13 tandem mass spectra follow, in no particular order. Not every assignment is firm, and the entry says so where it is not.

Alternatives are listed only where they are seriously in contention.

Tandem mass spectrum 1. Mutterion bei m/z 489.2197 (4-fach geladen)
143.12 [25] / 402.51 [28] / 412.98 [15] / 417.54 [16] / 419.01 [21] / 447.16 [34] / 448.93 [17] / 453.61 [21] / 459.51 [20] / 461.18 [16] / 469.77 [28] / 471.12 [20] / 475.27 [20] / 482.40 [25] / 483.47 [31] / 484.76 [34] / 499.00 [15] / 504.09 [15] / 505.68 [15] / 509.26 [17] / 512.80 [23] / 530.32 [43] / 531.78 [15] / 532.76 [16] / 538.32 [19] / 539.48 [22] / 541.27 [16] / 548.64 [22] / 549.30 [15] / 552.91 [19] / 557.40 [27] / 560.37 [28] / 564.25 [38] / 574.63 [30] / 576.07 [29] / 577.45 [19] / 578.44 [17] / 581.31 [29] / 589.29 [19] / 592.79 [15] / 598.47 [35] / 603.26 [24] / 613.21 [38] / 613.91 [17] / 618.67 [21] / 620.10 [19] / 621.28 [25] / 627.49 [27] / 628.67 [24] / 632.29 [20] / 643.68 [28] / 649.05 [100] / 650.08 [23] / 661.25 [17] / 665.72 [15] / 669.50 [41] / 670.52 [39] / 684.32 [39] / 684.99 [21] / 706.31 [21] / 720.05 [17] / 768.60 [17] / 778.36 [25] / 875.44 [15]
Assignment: GLDDDTPLHDAANN(+0.98)GHYK (prob. 0.75); else GLDDDTPLHDAAN(+0.98)NGHYK (prob. 0.20)
Fragment matches for the first candidate: {"143.12": "a2", "447.16": "y3", "484.76": "p-H2O(4+)", "504.09": "y4", "564.25": "y10(2+)", "576.07": "b11(2+)", "669.50": "y12(2+)", "720.05": "y13(2+)", "875.44": "y8"}

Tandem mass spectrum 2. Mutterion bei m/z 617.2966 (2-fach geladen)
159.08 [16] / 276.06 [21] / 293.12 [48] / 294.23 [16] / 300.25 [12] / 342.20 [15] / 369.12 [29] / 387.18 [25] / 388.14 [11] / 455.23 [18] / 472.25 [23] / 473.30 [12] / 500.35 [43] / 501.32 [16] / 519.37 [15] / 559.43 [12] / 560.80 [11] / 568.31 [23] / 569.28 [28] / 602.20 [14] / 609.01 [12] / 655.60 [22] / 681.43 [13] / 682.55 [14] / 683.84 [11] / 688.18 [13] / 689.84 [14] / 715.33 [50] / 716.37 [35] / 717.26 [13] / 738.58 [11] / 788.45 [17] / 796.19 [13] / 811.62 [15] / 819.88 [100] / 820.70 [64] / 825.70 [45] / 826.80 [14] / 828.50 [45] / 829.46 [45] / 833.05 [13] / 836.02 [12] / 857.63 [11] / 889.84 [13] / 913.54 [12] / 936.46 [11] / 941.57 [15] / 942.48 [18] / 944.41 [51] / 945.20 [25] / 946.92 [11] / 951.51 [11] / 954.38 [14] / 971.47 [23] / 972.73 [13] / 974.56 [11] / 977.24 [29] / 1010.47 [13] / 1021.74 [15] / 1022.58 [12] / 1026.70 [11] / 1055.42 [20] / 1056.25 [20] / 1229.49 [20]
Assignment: IM(+15.99)PEDIIINC(+57.02) (prob. 0.60); else something else (prob. 0.40)
Fragment matches: {"276.06": "y2-NH3", "293.12": "y2", "519.37": "y4", "602.20": "b5", "715.33": "b6", "828.50": "b7", "941.57": "b8", "1055.42": "b9"}

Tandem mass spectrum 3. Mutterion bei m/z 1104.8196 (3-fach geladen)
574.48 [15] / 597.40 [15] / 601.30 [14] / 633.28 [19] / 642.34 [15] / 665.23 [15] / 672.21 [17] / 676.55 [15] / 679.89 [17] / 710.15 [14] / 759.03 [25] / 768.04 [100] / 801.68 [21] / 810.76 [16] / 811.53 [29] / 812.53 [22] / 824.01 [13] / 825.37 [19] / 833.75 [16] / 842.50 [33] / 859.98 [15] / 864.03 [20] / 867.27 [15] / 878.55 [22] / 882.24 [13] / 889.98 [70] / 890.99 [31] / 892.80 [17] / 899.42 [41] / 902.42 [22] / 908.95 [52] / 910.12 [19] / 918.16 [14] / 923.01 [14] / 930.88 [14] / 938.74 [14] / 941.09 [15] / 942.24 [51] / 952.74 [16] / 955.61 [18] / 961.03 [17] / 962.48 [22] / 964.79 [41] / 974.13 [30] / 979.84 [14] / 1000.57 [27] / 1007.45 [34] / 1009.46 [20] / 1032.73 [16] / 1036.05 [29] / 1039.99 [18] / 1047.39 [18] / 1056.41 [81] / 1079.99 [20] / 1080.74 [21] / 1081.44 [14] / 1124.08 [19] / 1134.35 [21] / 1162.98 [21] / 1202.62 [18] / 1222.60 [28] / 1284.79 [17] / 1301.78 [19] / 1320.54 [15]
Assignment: unidentified

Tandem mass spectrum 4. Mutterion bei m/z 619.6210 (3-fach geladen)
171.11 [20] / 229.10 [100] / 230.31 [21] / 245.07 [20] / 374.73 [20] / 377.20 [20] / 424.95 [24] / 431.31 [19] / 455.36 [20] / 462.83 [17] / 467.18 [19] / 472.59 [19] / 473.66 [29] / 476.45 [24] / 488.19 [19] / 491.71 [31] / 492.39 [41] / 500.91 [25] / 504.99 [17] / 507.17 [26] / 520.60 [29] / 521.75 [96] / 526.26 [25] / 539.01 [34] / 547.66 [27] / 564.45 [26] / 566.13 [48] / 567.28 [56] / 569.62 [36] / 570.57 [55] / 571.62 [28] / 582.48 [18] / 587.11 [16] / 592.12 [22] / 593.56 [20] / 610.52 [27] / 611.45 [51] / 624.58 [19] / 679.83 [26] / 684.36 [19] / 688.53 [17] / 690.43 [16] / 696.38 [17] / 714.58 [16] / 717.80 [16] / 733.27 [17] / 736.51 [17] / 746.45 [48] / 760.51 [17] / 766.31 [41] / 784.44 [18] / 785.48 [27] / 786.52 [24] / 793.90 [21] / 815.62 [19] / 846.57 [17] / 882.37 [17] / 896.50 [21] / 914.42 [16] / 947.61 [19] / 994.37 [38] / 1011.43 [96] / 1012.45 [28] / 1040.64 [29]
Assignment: EVLDLFEKMMEDMNL (prob. 0.95)
Share of listed intensity explained: 21%
Fragment matches: {"229.10": "b2", "377.20": "y3", "488.19": "b8(2+)", "492.39": "y4", "570.57": "b5 or y9(2+)", "846.57": "b7", "1011.43": "y8", "1012.45": "y8 isotope"}

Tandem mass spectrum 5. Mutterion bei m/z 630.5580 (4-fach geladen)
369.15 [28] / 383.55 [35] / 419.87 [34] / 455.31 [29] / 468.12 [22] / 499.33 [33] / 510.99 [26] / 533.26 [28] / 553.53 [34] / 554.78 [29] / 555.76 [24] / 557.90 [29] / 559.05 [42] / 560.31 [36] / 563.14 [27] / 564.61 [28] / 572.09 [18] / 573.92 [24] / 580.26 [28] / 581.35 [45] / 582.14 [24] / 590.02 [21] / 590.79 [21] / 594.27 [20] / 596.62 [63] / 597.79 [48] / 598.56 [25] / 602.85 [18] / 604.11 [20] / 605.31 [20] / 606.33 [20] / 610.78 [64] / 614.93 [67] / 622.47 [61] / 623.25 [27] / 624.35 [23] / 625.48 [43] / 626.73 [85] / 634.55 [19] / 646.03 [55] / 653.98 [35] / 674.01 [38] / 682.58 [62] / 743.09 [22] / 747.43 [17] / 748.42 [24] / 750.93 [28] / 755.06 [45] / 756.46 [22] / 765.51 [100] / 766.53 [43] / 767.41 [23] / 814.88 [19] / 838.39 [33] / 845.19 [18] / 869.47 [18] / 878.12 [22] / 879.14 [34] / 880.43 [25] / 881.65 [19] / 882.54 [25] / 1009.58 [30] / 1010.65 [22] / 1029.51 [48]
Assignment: KQKPQEVPQENGM(+15.99)EDPSISFSK (prob. 0.99)
Share of listed intensity explained: 21%
Fragment matches: {"419.87": "b7(2+)", "581.35": "y5", "653.98": "b11(2+)", "682.58": "b12(2+)", "765.51": "y7", "766.53": "y7 isotope", "838.39": "b7", "878.12": "b15(2+)", "880.43": "y8", "1009.58": "y9", "1010.65": "y9 isotope"}

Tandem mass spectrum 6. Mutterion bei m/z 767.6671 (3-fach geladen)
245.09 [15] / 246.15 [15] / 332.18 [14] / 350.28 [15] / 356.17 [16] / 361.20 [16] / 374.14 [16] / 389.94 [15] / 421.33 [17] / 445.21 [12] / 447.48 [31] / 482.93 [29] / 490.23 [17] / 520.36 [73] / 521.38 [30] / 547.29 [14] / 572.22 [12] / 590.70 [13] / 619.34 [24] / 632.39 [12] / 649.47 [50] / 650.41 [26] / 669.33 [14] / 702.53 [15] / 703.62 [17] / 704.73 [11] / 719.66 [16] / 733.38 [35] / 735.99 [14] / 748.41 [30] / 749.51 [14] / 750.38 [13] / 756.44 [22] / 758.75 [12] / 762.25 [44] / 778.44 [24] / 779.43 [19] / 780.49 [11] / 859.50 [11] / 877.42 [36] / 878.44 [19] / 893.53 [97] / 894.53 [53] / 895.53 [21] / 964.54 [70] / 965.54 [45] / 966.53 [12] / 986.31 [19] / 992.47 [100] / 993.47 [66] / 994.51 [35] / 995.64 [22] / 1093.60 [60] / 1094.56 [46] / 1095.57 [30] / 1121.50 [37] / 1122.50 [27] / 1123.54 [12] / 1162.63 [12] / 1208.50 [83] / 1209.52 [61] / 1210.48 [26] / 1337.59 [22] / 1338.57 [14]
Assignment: HLVAVEEDAESEDEEEEDVK (prob. 0.99)
Share of listed intensity explained: 73%
Fragment matches: {"332.18": "b3-H2O", "350.28": "b3", "361.20": "y3", "389.94": "b7(2+)", "421.33": "b4", "447.48": "b8(2+)", "482.93": "b9(2+)", "490.23": "y4", "520.36": "b5", "521.38": "b5 isotope", "547.29": "b10(2+)", "590.70": "b11(2+)", "619.34": "y5", "649.47": "b6", "650.41": "b6 isotope", "669.33": "y11(2+)", "748.41": "y6", "749.51": "y6 isotope", "778.44": "b7", "859.50": "y7-H2O", "877.42": "y7", "878.44": "y7 isotope", "893.53": "b8", "894.53": "b8 isotope", "964.54": "b9", "965.54": "b9 isotope", "992.47": "y8", "993.47": "y8 isotope", "1093.60": "b10", "1094.56": "b10 isotope", "1121.50": "y9", "1122.50": "y9 isotope", "1162.63": "b11-H2O", "1208.50": "y10", "1209.52": "y10 isotope", "1337.59": "y11", "1338.57": "y11 isotope"}

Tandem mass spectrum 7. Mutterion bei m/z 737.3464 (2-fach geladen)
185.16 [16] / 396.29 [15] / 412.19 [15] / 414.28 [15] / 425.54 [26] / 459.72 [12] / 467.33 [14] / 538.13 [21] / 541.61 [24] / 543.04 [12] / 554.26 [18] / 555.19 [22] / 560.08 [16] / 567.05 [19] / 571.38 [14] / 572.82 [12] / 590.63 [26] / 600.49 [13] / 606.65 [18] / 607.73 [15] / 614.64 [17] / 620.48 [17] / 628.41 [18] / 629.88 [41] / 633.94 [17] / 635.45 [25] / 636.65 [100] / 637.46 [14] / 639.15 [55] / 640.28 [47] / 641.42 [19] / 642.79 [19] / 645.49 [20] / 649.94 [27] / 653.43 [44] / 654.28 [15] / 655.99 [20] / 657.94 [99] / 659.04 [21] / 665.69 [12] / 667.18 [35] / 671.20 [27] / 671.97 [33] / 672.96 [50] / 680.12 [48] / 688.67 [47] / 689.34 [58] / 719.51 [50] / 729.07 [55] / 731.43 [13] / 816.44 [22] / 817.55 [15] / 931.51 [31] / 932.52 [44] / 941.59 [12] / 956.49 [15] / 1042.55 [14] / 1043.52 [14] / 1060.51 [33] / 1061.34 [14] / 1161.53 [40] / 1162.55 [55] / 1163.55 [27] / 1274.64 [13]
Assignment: LAQTEDYVEYSR (prob. 0.99)
Share of listed intensity explained: 19%
Fragment matches: {"185.16": "b2", "396.29": "b4-H2O", "414.28": "b4", "554.26": "y4", "635.45": "y5-H2O", "645.49": "y10(2+)", "653.43": "y5", "654.28": "y5 isotope", "816.44": "y6", "931.51": "y7", "1042.55": "y8-H2O", "1043.52": "y8-NH3", "1060.51": "y8", "1061.34": "y8 isotope", "1161.53": "y9"}

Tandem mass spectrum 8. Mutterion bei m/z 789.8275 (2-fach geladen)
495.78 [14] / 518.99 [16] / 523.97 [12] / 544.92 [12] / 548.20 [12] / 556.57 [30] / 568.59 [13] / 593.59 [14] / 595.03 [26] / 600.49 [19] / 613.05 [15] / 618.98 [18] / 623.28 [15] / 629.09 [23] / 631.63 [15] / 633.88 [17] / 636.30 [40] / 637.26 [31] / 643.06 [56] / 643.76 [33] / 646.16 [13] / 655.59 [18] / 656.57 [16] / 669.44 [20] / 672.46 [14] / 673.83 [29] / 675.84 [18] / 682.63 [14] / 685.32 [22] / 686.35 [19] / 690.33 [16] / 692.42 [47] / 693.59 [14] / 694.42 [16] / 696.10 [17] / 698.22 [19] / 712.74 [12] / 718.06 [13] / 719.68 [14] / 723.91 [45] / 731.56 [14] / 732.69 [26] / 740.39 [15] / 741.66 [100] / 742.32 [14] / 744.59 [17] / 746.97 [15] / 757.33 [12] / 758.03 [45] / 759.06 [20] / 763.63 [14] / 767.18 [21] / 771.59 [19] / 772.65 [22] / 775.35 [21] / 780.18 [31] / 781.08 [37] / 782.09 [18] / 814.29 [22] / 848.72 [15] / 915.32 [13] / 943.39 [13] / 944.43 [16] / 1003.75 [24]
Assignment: EEPLSEEEPC(+57.02)TSTA (prob. 0.25); else something else (prob. 0.75)
Fragment matches: {"636.30": "y6", "685.32": "b6", "781.08": "p-H2O(2+)", "814.29": "b7", "943.39": "b8"}

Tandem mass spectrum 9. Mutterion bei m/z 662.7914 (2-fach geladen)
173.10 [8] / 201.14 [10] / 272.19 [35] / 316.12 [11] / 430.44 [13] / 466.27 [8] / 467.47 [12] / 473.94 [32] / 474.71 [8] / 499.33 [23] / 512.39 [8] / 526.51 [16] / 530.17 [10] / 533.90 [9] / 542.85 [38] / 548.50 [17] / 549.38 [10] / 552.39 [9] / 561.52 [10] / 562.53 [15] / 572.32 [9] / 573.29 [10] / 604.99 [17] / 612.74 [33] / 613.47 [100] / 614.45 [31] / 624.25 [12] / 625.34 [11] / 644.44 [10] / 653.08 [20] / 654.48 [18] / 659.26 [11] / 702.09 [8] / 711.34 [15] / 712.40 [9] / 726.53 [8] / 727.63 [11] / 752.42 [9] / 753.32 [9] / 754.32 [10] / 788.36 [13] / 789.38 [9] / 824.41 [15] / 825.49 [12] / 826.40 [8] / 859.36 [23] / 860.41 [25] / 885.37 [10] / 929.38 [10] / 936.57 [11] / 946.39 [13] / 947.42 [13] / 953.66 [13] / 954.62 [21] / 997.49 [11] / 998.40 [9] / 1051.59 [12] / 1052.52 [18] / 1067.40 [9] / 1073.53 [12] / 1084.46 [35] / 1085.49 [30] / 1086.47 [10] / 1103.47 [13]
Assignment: VDVEESEASSSVS (prob. 0.70); else something else (prob. 0.30)
Fragment matches: {"466.27": "y5", "572.32": "b5", "659.26": "b6", "753.32": "y8", "788.36": "b7", "789.38": "b7 isotope", "859.36": "b8", "946.39": "b9"}

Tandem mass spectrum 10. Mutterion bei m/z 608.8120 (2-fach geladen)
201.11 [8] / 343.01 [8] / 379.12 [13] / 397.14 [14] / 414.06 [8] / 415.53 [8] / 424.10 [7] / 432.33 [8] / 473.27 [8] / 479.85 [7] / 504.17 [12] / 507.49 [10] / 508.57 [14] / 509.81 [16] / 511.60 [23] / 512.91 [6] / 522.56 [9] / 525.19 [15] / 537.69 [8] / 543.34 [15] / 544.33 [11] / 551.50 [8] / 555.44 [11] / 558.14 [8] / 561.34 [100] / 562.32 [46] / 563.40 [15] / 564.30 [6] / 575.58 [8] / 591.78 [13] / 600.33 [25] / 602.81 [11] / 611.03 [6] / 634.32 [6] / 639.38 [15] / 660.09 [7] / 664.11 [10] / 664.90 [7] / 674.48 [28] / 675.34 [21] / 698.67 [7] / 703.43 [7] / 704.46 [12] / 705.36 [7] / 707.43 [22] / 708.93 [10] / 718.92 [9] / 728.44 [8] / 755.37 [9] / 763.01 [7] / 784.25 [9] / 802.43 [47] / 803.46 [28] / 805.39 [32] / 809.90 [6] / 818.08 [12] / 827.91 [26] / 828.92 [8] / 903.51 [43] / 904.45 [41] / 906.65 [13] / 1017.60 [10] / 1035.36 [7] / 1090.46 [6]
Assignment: EALTQIPDSSR (prob. 0.99)
Share of listed intensity explained: 34%
Fragment matches: {"201.11": "b2", "543.34": "b5", "561.34": "y5", "562.32": "y5 isotope", "639.38": "b6-NH3", "674.48": "y6", "802.43": "y7", "803.46": "y7 isotope", "903.51": "y8"}

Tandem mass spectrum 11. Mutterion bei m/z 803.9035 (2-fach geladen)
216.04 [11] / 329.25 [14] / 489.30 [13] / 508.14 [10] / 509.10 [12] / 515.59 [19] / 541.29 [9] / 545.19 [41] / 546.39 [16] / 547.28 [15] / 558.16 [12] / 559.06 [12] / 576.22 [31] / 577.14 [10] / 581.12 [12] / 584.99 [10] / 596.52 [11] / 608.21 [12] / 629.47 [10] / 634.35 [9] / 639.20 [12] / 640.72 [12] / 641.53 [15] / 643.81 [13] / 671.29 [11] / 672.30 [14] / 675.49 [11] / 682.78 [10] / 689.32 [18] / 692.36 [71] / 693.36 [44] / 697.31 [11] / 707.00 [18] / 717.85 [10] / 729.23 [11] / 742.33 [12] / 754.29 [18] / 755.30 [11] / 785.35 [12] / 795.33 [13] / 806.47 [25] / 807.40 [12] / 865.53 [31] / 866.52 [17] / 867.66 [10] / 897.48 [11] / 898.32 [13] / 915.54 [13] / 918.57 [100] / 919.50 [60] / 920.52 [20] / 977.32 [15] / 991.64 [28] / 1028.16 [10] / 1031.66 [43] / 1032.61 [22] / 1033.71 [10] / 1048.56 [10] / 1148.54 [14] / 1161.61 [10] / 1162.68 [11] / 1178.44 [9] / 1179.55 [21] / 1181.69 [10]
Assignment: SMDNQILIFGAQNR (prob. 0.85); else something else (prob. 0.15)
Share of listed intensity explained: 42%
Fragment matches: {"545.19": "y5", "546.39": "y5 isotope", "558.16": "b5-H2O", "576.22": "b5", "577.14": "b5 isotope", "671.29": "b6-H2O", "672.30": "b6-NH3", "689.32": "b6", "692.36": "y6", "785.35": "b7-NH3", "897.48": "b8-H2O", "915.54": "b8", "918.57": "y8", "919.50": "y8 isotope", "1031.66": "y9", "1032.61": "y9 isotope"}

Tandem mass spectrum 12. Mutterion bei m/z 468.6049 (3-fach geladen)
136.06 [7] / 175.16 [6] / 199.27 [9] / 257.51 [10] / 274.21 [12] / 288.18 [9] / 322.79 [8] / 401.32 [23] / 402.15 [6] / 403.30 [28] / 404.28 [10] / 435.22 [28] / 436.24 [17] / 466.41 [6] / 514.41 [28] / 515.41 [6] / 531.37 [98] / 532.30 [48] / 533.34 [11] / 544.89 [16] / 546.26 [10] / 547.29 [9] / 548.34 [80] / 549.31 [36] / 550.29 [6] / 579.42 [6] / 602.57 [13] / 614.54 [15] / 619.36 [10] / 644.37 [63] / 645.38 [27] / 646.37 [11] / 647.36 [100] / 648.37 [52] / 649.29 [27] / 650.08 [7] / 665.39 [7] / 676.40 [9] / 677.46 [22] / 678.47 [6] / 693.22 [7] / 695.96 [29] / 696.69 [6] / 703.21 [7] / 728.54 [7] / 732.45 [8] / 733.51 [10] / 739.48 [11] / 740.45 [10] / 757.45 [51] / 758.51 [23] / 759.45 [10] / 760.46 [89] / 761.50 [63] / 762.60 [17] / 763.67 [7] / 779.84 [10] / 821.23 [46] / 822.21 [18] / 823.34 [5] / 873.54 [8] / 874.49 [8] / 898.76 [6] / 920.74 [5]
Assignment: none found

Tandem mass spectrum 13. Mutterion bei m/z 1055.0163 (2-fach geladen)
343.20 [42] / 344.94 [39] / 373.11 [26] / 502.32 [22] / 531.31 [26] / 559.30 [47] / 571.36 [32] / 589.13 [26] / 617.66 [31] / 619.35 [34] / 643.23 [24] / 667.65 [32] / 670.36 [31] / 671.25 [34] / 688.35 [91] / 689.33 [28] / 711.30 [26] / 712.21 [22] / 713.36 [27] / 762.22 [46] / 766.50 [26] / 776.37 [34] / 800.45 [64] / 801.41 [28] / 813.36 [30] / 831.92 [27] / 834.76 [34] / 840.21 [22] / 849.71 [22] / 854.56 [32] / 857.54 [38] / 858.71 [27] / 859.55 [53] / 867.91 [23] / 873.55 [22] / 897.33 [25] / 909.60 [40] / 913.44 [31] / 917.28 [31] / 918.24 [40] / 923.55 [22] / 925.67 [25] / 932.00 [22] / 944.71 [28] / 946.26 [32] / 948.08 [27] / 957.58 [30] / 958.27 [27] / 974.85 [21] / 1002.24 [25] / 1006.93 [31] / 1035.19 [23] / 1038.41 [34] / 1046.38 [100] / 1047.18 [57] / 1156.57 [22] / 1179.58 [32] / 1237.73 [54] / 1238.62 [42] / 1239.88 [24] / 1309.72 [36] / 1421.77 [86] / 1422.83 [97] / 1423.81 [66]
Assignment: WASDVEPSPLNLSSGPEPAR (prob. 0.90)
Share of listed intensity explained: 33%
Fragment matches: {"343.20": "y3", "531.31": "a5", "559.30": "b5", "619.35": "y12(2+)", "670.36": "b6-H2O", "688.35": "b6", "689.33": "b6 isotope", "713.36": "y7", "800.45": "y8", "801.41": "y8 isotope", "913.44": "y9", "1046.38": "p-H2O(2+)", "1237.73": "y12", "1238.62": "y12 isotope", "1309.72": "b12", "1421.77": "y14"}

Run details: This one is from Homo sapiens. Sample details: strain: HEK293 Flp-In T-REx; material: centrosome-nucleus complexes; extract: streptavidin pull-down (BioID). The digesting enzyme was trypsin. Spectra were recorded on Orbitrap Fusion using CID fragmentation. The fragment scans are low resolution (about ±0.5 m/z).